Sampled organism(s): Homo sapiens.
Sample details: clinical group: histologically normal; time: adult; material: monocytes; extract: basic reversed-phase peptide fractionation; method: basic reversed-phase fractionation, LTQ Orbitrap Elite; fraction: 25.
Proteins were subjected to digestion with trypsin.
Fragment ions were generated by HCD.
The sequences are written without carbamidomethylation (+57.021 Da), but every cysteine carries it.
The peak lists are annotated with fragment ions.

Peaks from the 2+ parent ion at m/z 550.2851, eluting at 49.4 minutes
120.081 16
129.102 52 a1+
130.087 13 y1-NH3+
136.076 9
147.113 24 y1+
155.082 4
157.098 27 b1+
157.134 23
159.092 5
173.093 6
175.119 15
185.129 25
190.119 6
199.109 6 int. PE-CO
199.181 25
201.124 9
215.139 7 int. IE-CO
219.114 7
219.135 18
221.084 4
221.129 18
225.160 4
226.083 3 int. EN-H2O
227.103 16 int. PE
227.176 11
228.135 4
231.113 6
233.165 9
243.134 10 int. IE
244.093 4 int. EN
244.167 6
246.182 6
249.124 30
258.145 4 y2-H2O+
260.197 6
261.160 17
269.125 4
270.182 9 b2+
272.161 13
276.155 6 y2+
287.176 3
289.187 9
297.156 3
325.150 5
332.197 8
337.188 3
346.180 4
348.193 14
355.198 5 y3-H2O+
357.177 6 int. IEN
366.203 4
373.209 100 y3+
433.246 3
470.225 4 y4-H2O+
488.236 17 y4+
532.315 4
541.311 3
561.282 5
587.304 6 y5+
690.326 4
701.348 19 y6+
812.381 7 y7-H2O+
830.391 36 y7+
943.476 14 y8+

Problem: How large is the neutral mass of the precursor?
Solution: By the relation M = (m/z − 1.00728) × 2, M is 1098.556 Da.

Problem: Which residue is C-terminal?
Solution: Residue: lysine (K).

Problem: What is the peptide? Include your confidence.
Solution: (+43.01)-LIENVDPEK 0.99

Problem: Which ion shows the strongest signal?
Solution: The ion observed at m/z 373.209 is y3+. It represents the last 3 residues (PEK), charge 1+.